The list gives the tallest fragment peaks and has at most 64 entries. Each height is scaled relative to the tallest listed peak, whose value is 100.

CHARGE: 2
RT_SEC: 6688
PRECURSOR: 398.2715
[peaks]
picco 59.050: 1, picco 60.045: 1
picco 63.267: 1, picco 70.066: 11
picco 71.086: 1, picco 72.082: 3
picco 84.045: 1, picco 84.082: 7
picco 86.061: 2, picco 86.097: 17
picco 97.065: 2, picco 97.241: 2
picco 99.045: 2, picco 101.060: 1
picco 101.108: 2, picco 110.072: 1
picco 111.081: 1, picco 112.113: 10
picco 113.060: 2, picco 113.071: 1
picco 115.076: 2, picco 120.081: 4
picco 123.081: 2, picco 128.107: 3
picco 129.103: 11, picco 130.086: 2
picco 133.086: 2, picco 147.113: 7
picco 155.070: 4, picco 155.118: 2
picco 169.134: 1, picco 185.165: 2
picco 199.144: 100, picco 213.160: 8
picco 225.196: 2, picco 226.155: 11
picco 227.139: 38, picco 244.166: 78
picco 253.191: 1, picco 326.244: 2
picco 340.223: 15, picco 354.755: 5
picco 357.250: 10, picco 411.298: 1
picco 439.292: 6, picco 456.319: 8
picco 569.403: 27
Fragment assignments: a2 (199.144); y2 (244.166); b2 (227.139); y5 (569.403); immonium L/I (86.097); b3 (340.223); immonium P (70.066); y1-H2O (129.103); y2-H2O (226.155); y3 (357.250); y4 (456.319); internal-LV (213.160); y1 (147.113); immonium K-NH3 (84.082); b4 (439.292); immonium V (72.082); a1 (86.061); y1-NH3 (130.086); internal-LV-CO (185.165); immonium K (101.108); internal-LLV (326.244); a4 (411.298); immonium S (60.045)
Best candidate: [Delta:H(2)C(2)]-SLLVIPK, 0.85
PTMs: an acetaldehyde adduct on the N-terminus
Calculated mass: 794.5266 Da
Error: +2.3 ppm
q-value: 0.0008
Measured neutral mass: 794.528 Da
Order not fixed by the main ion series: S1-L2

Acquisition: The sample was obtained from Drosophila melanogaster. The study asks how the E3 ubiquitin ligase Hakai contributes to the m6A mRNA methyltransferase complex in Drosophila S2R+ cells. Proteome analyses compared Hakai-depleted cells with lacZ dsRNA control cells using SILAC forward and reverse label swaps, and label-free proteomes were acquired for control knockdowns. Recorded for this sample: strain: S2R+; material: cells; silac mix: Hakai knockdown (heavy) vs lacZ control knockdown (light), forward. The protease used was trypsin. The fragmentation method was HCD, and the measurements were made on Q Exactive Plus.